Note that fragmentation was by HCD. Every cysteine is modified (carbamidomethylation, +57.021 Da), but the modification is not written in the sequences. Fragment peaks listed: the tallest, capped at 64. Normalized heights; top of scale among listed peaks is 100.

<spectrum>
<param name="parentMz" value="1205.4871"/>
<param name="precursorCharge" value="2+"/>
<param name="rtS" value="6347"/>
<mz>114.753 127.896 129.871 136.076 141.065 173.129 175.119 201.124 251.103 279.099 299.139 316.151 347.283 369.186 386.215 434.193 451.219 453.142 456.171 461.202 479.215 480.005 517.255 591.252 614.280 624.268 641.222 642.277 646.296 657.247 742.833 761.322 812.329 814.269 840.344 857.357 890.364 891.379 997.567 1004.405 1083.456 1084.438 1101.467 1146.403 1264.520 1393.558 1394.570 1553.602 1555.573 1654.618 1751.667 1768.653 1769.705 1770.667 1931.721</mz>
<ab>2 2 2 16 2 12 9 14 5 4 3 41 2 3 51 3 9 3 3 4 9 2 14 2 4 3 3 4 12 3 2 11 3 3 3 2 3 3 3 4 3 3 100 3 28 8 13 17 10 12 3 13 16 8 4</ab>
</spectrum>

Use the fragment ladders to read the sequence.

The 2+ precursor ion, m/z 1205.4871, has neutral mass 2408.960 Da.

For the y series, read from the C-terminus and start from water plus a proton (19.018):
y1 175.119: +156.101 = R
y3 386.215: +211.096 = a gap that could be N + P
y4 517.255: +131.040 = M
y5 646.296: +129.041 = E
y6 761.322: +115.026 = D
y7 890.364: +129.042 = E
y8 1004.405: +114.041 = N
y9 1101.467: +97.062 = P
y10 1264.520: +163.053 = Y
y11 1393.558: +129.038 = E
y12 1553.602: +160.044 = C(+57.02)
Intact peptide (MH+) less the final y ion: 856.36 = unidentified residues

The b ladder begins at 1.007 (a proton) and is read from the N-terminus:
b2 201.124: +200.117 = a gap that could be L/I + S, or T + V
b3 316.151: +115.027 = D
b4 479.215: +163.064 = Y
b5 642.277: +163.062 = Y
b7 857.357: +215.080 = a gap that could be N + T, or Q + S

These singly charged ions give only part of the sequence: <200.117>DYY<215.080>CEYPNEDEM<211.096>R.

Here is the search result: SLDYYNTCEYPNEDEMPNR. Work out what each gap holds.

The gap of 200.117 is SL, calculated 200.116.
The gap of 215.080 is NT, calculated 215.091.
The gap of 211.096 is PN, calculated 211.096.
Calculated mass 2408.953 Da; observed 2408.960 Da.

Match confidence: 0.99
Ions assigned: 175.119 y1, 386.215 y3, 517.255 y4, 646.296 y5, 761.322 y6, 890.364 y7, 1004.405 y8, 1101.467 y9, 1264.520 y10, 1393.558 y11, 1553.602 y12, 1654.618 y13, 1931.721 y15, 201.124 b2, 316.151 b3, 479.215 b4, 642.277 b5, 857.357 b7, 369.186 y3-NH3, 1083.456 y9-H2O, 1084.438 y9-NH3, 1751.667 y14-NH3, 461.202 b4-H2O, 624.268 b5-H2O, 840.344 b7-NH3, 173.129 a2, 451.219 a4, 614.280 a5, 251.103 internal-DY-CO, 279.099 internal-DY, 453.142 internal-CEY, 456.171 internal-PNED, 136.076 imm Y, 1394.570 y11 M+1